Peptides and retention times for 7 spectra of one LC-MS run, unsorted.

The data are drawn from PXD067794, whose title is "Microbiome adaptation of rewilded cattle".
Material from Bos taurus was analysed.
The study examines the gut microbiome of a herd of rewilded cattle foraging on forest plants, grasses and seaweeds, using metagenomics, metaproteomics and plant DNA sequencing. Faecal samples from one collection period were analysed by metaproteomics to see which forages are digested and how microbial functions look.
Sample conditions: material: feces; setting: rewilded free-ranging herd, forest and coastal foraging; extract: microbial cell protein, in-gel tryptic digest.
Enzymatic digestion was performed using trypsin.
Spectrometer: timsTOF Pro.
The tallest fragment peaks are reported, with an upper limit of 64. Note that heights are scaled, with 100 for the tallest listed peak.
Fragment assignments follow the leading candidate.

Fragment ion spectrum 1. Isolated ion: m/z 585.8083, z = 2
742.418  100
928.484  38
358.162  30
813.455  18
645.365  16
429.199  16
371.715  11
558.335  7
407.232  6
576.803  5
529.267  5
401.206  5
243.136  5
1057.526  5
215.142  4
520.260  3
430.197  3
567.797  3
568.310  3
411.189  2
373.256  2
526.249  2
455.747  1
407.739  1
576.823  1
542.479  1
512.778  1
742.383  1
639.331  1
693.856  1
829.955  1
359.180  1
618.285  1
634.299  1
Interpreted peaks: 215.142 a2; 243.136 b2; 358.162 b3; 371.715 y7++; 373.256 y3; 401.206 a4; 407.232 y8++; 411.189 b4-H2O; 429.199 b4; 455.747 y9-H2O++; 520.260 y10-H2O++; 526.249 b5; 529.267 y10++; 558.335 y5; 568.310 int(PSGQVV); 576.803 p-H2O++; 645.365 y6; 742.418 y7; 813.455 y8; 928.484 y9; 1057.526 y10
Rank 1: LQ[Deamidated]DAPSGQVVR, 0.99
Eluted at 18.4 min

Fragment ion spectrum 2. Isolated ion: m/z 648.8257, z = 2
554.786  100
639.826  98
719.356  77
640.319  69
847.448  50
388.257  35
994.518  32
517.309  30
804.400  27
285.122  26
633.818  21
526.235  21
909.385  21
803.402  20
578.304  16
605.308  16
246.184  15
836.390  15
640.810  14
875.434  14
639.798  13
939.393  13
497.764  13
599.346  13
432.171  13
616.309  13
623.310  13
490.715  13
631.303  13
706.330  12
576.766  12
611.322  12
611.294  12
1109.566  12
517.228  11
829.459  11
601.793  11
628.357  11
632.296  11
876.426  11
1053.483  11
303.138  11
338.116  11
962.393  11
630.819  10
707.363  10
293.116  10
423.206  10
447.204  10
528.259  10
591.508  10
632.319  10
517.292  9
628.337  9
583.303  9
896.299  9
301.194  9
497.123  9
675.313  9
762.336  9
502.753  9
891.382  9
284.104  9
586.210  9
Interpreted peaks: 246.184 y2; 285.122 b3-H2O; 388.257 y4; 490.715 b9++; 497.764 y9++; 517.228 b10-H2O++; 517.292 y5; 526.235 b10++; 554.786 y10++; 578.304 b5; 605.308 y11++; 639.826 p-H2O++; 640.319 p-NH3++; 675.313 b6-H2O; 719.356 y7; 762.336 b7-H2O; 847.448 y8; 891.382 b8-H2O; 909.385 b8; 994.518 y9
Rank 1: STNFKDSEAAVK, 0.99
Eluted at 10.7 min

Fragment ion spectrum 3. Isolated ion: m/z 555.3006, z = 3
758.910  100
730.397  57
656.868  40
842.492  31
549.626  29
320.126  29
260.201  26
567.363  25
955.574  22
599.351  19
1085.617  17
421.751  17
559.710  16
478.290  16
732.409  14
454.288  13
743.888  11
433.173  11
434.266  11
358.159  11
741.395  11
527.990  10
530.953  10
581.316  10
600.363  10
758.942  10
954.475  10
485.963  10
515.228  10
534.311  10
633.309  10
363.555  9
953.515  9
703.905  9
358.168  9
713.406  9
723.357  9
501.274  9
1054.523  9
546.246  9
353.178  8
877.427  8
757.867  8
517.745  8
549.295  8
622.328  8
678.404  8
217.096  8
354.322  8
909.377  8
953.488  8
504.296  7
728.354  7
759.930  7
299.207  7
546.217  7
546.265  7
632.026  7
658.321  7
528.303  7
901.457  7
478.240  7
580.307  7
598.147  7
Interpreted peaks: 260.201 y2; 299.207 int(AVK); 320.126 int(GFD); 358.159 int(DIE); 421.751 y7++; 478.290 y8++; 549.295 p-H2O+++; 549.626 p-NH3+++; 567.363 y5; 599.351 y10++; 656.868 y11++; 678.404 y6-NH3; 730.397 y12++; 758.910 y13++; 842.492 y7; 955.574 y8
Rank 1: FGFDIELFQHAVKL, 0.99
Eluted at 77.2 min

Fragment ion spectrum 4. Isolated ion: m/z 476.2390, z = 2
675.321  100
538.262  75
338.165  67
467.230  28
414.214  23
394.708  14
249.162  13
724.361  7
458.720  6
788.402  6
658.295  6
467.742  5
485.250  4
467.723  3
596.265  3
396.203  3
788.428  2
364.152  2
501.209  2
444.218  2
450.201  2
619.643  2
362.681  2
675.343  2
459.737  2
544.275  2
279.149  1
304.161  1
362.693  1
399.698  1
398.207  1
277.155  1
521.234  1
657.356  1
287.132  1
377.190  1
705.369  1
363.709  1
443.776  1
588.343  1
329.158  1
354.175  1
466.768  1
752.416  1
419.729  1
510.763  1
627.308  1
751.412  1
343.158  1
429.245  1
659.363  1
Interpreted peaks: 249.162 a2; 277.155 b2; 287.132 y2-NH3; 304.161 y2; 338.165 y5++; 364.152 int(AYQ[Deamidated]); 394.708 y6++; 396.203 b3-H2O; 414.214 b3; 450.201 y3-NH3; 467.230 y3; 467.723 p-NH3++; 485.250 b4; 501.209 int(HAYQ[Deamidated]); 521.234 y4-NH3; 538.262 y4; 658.295 y5-NH3; 675.321 y5; 788.402 y6
Rank 1: YIHAYQ[Deamidated]R, 0.99
Eluted at 8.5 min

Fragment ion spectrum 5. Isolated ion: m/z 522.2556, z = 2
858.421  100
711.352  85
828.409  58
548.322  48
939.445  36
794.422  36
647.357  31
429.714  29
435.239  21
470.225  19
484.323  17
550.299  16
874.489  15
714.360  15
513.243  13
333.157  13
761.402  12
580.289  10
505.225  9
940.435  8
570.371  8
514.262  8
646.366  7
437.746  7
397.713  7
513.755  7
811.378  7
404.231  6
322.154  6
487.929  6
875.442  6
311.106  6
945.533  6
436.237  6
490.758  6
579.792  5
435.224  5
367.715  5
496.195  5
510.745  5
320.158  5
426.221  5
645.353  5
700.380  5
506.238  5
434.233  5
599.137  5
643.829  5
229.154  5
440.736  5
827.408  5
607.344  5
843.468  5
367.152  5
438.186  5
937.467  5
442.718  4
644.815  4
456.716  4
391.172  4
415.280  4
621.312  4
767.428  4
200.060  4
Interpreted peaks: 322.154 y2; 333.157 b3; 397.713 y6-CH4SO++; 429.714 y6++; 435.239 y3; 456.716 y7-NH3++; 484.323 y4-CH4SO; 513.243 p-H2O++; 548.322 y4; 647.357 y5-CH4SO; 711.352 y5; 794.422 y6-CH4SO; 858.421 y6
Rank 1: NAFM[Dioxidation]LLM[Oxidation]R, 0.90
Eluted at 42.2 min

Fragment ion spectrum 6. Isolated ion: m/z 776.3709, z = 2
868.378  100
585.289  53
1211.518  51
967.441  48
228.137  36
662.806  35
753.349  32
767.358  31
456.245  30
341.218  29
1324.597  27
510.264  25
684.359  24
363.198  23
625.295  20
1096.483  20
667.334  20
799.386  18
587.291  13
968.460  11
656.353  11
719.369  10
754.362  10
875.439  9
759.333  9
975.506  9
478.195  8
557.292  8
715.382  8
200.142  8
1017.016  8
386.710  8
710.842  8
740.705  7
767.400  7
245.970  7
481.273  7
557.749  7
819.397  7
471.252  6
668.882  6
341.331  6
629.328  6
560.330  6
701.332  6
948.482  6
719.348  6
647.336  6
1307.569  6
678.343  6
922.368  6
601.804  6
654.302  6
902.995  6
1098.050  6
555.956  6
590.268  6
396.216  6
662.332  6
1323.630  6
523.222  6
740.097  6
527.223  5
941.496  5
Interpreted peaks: 200.142 a2; 228.137 b2; 341.218 b3; 363.198 y3; 456.245 b4; 510.264 y4; 557.292 a5; 585.289 b5; 625.295 y5; 654.302 y11-NH3++; 662.806 y11++; 684.359 b6; 710.842 y12-NH3++; 719.348 y12++; 753.349 y6; 767.358 p-H2O++; 799.386 b7; 868.378 y7; 967.441 y8; 1096.483 y9; 1211.518 y10; 1307.569 y11-NH3; 1324.597 y11
Rank 1: [Carbamidomethyl]-GLIDEVDQDFTSR, 0.90
Eluted at 57.2 min

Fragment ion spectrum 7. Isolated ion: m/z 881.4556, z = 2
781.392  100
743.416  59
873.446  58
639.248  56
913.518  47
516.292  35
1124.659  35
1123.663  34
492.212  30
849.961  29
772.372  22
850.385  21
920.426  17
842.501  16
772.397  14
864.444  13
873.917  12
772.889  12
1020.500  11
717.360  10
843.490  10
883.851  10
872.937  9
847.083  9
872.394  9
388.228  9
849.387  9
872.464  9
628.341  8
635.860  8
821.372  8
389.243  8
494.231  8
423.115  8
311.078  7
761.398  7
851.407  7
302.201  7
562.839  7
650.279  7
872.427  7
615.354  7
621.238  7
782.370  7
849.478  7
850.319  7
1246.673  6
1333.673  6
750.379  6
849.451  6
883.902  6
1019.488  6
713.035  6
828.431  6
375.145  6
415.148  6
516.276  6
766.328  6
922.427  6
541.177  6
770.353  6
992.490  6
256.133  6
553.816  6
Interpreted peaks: 388.228 y3; 492.212 b4; 516.292 y4; 553.816 y10-NH3++; 615.354 y5; 621.238 b5-H2O; 635.860 y11++; 639.248 b5; 717.360 y12++; 743.416 y6; 772.889 y13-NH3++; 781.392 y13++; 842.501 y7; 849.387 b7; 849.451 p-CH4SO++; 872.464 p-H2O++; 872.937 p-NH3++; 913.518 y8; 920.426 b8; 1019.488 b9; 1123.663 y10; 1124.659 y10 M+1
Rank 1: TVQM[Dioxidation]M[Oxidation]PIAVQVQVNR, 0.90
Eluted at 38.6 min